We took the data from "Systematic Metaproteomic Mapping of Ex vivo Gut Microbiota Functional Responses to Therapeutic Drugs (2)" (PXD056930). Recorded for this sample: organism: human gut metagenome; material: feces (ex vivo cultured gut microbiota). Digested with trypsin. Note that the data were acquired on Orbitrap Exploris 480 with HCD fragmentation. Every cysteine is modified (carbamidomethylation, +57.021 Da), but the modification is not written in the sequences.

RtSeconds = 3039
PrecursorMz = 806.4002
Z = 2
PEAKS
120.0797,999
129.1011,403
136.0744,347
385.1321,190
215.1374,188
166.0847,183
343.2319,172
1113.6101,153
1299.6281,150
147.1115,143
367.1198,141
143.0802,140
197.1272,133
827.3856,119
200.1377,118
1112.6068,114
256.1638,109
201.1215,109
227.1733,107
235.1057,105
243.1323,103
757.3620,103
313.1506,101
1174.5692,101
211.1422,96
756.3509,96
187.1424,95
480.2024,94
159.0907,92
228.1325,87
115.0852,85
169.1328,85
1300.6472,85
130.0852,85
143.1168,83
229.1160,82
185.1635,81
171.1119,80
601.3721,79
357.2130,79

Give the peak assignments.
166.0847 is y1, 313.1506 is y2, 756.3509 is y6, 827.3856 is y7, 143.0802 is b2, 256.1638 is b3, 357.2130 is b4, 1299.6281 is b13, 115.0852 is a2, 120.0797 is Imm-F

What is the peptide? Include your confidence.
1) AALTADEIAKEADFF (firm)